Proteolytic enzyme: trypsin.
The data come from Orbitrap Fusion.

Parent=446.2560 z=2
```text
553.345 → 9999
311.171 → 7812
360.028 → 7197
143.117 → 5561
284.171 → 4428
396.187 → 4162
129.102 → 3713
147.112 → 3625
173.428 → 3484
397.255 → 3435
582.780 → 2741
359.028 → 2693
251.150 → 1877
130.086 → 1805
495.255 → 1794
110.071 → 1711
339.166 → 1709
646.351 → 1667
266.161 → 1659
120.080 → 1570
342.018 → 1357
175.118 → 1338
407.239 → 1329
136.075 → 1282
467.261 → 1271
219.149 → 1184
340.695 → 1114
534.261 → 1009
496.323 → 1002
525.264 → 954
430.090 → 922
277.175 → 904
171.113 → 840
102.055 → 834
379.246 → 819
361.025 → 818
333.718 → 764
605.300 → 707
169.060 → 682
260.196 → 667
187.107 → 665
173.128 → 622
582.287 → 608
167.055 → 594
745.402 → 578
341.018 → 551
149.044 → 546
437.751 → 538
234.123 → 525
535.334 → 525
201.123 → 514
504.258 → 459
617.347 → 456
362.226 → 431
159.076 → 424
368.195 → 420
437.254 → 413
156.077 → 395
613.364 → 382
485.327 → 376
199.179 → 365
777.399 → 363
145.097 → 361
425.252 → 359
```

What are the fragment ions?
y5+: 553.345
a4+: 311.171
y2+: 284.171
b5+: 396.187
y1-H2O+: 129.102
y1+: 147.112
y3+: 397.255
y1-NH3+: 130.086
b6+: 495.255
imm. H: 110.071
b4+: 339.166
y2-H2O+: 266.161
internal-GVIH: 407.239
a6+: 467.261
y4+: 496.323
y5++: 277.175
y3-H2O+: 379.246
y6++: 333.718
b2+: 169.060
b8+: 745.402
y7++: 362.226
a5+: 368.195
parent-H2O++: 437.254

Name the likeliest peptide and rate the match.
[Gln->pyro-Glu]-QGGIGVIHK (high)

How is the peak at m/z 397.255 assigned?
m/z 397.255 is identified as y3+, representing the last 3 residues (IHK), charge 1+.

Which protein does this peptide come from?
Inosine-5'-monophosphate dehydrogenase (guaB, A0A3E2VQU0, Enterocloster citroniae), residues 64 to 72 (shared; other genes: 1).

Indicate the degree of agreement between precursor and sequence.
The computed m/z is 446.2560; the error is therefore +0.1 ppm.

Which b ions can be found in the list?
b2, b4, b5, b6 and b8.